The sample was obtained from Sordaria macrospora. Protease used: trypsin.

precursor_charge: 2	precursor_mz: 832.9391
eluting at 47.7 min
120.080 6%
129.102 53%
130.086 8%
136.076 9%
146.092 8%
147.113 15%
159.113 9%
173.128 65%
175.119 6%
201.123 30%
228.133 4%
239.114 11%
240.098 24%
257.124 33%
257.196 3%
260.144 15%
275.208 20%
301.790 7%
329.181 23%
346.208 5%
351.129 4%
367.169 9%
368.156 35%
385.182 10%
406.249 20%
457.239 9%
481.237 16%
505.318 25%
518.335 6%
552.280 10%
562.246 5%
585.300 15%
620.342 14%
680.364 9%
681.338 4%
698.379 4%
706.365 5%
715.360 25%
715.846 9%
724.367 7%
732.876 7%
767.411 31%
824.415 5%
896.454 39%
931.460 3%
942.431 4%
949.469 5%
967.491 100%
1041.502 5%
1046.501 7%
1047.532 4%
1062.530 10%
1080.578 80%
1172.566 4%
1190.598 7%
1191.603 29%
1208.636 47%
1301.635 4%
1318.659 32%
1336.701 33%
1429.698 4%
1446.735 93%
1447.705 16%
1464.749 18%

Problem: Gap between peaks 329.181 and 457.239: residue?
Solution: The spacing of 128.058 matches glutamine (Q), whose residue mass is 128.059.

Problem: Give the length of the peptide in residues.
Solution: Peptide length = 14 residues.

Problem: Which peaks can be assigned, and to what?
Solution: y1 = 147.113, y2 = 275.208, y3 = 406.249, y4 = 505.318, y5 = 620.342, y6 = 767.411, y7 = 896.454, y8 = 967.491, y9 = 1080.578, y10 = 1208.636, y11 = 1336.701, y12 = 1464.749, y12^2+ = 732.876, b2 = 201.123, b3 = 329.181, b4 = 457.239, b5 = 585.300, b6 = 698.379, y1-18 = 129.102, y1-17 = 130.086, y2-18 = 257.196, y8-18 = 949.469, y10-17 = 1191.603, y12-18 = 1446.735, y12-17 = 1447.705, y12-17^2+ = 724.367, b6-18 = 680.364, a2 = 173.128, precursor-17^2+ = 824.415, internal-VQ = 228.133, internal-QQ = 257.124, internal-MK = 260.144, internal-QQQ = 385.182, imm(F) = 120.080

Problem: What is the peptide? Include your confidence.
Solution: TVQQQLAEFDVMKK - 0.99

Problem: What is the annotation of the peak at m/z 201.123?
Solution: The m/z 201.123 peak is b2, meaning the first 2 residues (TV), charge 1+.

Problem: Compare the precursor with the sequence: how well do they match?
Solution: Error +2.0 ppm vs. calculated m/z 832.9374.

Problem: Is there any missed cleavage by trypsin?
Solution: Yes, 1: after K13.